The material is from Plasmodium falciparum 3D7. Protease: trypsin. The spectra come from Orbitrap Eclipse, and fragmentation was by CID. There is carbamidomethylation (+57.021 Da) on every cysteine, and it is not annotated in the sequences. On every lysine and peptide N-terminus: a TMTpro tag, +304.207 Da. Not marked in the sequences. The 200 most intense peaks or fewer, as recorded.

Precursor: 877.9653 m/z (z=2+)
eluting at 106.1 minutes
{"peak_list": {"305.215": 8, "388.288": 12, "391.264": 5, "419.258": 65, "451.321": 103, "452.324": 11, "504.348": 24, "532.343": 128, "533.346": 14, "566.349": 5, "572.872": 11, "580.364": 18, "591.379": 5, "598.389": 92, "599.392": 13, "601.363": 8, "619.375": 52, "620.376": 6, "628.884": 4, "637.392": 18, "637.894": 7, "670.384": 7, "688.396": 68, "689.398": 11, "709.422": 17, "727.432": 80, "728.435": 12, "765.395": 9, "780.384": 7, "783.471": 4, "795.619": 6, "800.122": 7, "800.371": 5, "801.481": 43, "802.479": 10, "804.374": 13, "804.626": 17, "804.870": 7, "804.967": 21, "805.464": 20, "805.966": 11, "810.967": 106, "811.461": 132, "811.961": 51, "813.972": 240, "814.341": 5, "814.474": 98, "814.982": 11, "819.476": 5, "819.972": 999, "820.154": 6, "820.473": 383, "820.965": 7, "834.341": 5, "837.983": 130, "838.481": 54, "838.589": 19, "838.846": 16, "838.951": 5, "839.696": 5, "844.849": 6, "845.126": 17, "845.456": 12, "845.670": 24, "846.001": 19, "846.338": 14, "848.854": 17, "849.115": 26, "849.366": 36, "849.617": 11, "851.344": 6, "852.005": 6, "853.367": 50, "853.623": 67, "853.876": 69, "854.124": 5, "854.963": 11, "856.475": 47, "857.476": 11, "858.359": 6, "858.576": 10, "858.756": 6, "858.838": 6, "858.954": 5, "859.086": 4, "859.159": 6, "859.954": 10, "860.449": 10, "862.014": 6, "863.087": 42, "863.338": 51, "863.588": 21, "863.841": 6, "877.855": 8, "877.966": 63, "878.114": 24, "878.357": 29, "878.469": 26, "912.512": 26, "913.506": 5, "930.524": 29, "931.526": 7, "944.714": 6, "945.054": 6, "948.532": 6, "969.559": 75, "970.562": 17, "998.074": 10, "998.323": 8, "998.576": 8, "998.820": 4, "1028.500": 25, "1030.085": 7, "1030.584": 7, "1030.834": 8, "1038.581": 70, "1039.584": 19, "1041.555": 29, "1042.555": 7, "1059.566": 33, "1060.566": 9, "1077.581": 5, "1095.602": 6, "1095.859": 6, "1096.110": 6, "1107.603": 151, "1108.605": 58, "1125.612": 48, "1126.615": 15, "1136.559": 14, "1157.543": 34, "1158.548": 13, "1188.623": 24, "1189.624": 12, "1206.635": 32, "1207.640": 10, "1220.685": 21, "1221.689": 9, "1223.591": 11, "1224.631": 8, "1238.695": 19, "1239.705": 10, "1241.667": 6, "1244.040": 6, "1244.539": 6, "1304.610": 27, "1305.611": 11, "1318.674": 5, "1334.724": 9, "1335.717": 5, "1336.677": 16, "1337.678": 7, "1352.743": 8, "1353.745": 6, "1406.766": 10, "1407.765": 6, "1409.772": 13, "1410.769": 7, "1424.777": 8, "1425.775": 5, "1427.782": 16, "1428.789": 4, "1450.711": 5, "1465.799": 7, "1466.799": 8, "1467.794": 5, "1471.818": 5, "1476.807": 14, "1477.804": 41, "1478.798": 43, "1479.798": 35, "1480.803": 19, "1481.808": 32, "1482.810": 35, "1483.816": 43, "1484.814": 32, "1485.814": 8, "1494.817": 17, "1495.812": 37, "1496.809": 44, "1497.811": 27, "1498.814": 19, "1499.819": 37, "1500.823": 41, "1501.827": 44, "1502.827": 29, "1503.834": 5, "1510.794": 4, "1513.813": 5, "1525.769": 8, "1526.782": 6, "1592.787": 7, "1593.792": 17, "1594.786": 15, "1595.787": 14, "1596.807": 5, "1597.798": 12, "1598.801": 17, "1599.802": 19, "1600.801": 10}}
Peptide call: NLSS[Phospho]LEEFK (prob. 99%)
Modified residues: phosphorylation on S4; Formula: C63[13C]14H126N13[15N]4O26P; Error: +0.7 ppm; Matched intensity: 25%; Backbone bonds with an ion: 8 of 8; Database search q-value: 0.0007; Neutral mass: 1753.916 Da; Stretches of unproven order: none
Peak assignments:
* 451.32 = y1
* 598.39 = y2
* 727.43 = y3
* 856.48 = y4
* 969.56 = y5
* 1136.56 = y6
* 1223.59 = y7
* 1336.68 = y8
* 419.26 = b1
* 532.34 = b2
* 619.38 = b3
* 1028.50 = b6
* 1157.54 = b7
* 1304.61 = b8
* 709.42 = y3-H2O
* 1038.58 = y6-H3PO4
* 1125.61 = y7-H3PO4
* 1238.70 = y8-H3PO4
* 1318.67 = y8-H2O
* 601.36 = b3-H2O
* 688.40 = b4-H3PO4
* 801.48 = b5-H3PO4
* 930.52 = b6-H3PO4
* 1059.57 = b7-H3PO4
* 1206.64 = b8-H3PO4
* 391.26 = a1
* 504.35 = a2
* 591.38 = a3
* 877.97 = precursor(2+)
* 305.22 = intact tag
* 452.32 = y1 13C
* 533.35 = b2 13C
* 599.39 = y2 13C
* 620.38 = b3 13C
* 689.40 = b4-H3PO4 13C
* 728.44 = y3 13C
* 802.48 = b5-H3PO4 13C
* 857.48 = y4 13C
* 878.47 = precursor(2+) 13C
* 931.53 = b6-H3PO4 13C
* 970.56 = y5 13C
* 1039.58 = y6-H3PO4 13C
* 1060.57 = b7-H3PO4 13C
* 1126.62 = y7-H3PO4 13C
* 1158.55 = b7 13C
* 1207.64 = b8-H3PO4 13C
* 1239.71 = y8-H3PO4 13C
* 1305.61 = b8 13C
* 1337.68 = y8 13C